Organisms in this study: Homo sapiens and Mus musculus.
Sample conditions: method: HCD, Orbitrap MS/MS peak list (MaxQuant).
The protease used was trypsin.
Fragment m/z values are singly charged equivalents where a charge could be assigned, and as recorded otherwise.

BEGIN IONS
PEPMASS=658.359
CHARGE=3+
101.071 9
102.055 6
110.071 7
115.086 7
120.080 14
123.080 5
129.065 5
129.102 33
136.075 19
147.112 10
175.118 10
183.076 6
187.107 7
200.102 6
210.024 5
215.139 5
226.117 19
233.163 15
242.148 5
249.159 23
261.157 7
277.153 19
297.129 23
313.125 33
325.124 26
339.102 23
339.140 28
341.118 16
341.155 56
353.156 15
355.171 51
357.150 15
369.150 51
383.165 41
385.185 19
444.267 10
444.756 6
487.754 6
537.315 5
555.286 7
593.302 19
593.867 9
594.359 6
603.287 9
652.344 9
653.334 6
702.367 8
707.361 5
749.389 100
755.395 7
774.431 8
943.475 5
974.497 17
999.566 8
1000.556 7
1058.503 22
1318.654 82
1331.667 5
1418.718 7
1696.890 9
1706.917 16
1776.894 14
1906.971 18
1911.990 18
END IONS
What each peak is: 175.12 (y1); 555.29 (y5); 652.34 (y6); 749.39 (y7); 974.50 (y9); 487.75 (y9^2+); 1696.89 (y15); 277.15 (b2); 999.57 (b8); 249.16 (a2); 101.07 (Q immonium); 102.06 (E immonium); 136.08 (Y immonium)
Call: LYLQKQPQPQPPPPEGR (strong)
Modified residues: none; Matched intensity: 22%; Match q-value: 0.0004; Protein match: Methionine--tRNA ligase, cytoplasmic (Mars1, Q68FL6); Species: Mus musculus; Precursor neutral mass: 1972.055 Da; Residues the ladder does not order: L1-Y2, L3-Q8, P9-Q10, P13-G16